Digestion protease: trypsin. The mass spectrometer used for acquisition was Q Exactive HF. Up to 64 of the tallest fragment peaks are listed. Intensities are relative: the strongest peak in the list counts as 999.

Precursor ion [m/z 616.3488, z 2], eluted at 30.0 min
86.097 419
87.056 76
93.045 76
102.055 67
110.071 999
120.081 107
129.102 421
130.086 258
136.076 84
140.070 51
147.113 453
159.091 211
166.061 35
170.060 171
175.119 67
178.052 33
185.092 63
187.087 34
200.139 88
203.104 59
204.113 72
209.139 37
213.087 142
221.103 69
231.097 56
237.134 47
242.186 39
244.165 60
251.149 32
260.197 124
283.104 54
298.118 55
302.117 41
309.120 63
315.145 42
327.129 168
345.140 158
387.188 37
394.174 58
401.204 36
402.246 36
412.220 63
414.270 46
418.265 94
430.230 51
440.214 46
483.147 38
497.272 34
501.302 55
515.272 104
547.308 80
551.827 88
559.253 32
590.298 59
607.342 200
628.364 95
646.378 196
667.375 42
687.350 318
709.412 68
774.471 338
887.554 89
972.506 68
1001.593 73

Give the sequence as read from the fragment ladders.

The neutral mass of the precursor (m/z 616.3488, 2+) is 1230.683 Da.

In the y series, reading runs from the C-terminus and begins at water plus a proton (19.018):
y1 147.113: +128.095 = K
y2 260.197: +113.084 = L/I
y4 418.265: +158.068 = a gap that fits A + S, or G + T (order open)
y5 547.308: +129.043 = E
y6 646.378: +99.070 = V
y7 774.471: +128.093 = K
y8 887.554: +113.083 = L/I
y9 1001.593: +114.039 = N
Interval from the last y ion to the full peptide (MH+): 230.10 = a gap that fits E + T, or M + V (order open)

b-ion series, N-terminus onward, starting at 1.007 (a proton):
b2 231.097: +230.090 = a gap that fits E + T, or M + V (order open)
b3 345.140: +114.043 = N
b(n) 972.506: +627.366 = a gap (residues unknown)
Last b ion to MH+ minus water: 241.17 = a gap that fits K + L/I (order open)

These steps get as far as <230.090>NLKVE<158.068>LK, leaving the gaps open. L stands for leucine or isoleucine, which have the same mass.

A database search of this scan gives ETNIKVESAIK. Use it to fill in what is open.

230.090: ET, 230.090 by calculation
158.068: SA, 158.069 by calculation
Whole peptide: calculated 1230.682 Da, measured 1230.683.

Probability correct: 99%
Ion assignments:
* 86.097 = immonium L/I
* 87.056 = immonium N
* 102.055 = a1
* 129.102 = y1-H2O
* 130.086 = y1-NH3
* 147.113 = y1
* 203.104 = a2
* 213.087 = b2-H2O
* 231.097 = b2
* 242.186 = y2-H2O
* 260.197 = y2
* 327.129 = b3-H2O
* 345.140 = b3
* 387.188 = internal-VESA
* 401.204 = internal-ESAI
* 418.265 = y4
* 440.214 = b4-H2O
* 501.302 = y9 2+
* 547.308 = y5
* 551.827 = y10 2+
* 607.342 = p-H2O 2+
* 628.364 = y6-H2O
* 646.378 = y6
* 667.375 = b6-H2O
* 774.471 = y7
* 887.554 = y8
* 972.506 = b9
* 1001.593 = y9